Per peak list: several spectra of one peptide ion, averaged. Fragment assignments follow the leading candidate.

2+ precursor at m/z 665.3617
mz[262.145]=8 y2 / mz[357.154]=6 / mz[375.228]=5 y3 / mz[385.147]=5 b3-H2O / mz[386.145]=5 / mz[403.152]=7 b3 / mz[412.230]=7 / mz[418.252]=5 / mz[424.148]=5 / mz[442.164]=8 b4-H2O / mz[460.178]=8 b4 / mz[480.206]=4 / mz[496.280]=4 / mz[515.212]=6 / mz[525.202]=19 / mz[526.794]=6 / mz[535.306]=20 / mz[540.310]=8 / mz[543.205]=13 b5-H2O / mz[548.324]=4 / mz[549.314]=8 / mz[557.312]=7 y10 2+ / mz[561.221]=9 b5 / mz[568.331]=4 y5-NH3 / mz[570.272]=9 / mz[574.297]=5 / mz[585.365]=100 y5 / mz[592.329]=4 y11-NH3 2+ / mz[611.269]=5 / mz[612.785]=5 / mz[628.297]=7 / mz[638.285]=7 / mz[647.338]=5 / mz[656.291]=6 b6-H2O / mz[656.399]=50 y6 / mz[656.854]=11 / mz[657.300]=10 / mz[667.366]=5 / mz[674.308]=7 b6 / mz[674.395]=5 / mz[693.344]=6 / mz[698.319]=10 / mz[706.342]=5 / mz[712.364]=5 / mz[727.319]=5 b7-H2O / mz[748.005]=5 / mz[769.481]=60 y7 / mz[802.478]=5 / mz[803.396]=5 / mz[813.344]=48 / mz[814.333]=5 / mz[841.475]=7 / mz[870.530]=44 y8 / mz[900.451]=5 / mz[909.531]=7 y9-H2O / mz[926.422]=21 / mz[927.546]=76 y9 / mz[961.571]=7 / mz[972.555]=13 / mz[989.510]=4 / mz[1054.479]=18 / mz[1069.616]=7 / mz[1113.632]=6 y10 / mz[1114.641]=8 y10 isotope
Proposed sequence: ESWGTLAPLLSR [0.99]
Modified residues: none
Molecular formula: C60H96N16O18
Monoisotopic mass: 1328.7089 Da
Matched intensity: 56%
Cleavages seen: 8 of 11
Residues whose order the peaks leave open: E1-S2, P8-L9, S11-R12

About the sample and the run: The material is from Zea mays. How were the ions fragmented? By CID.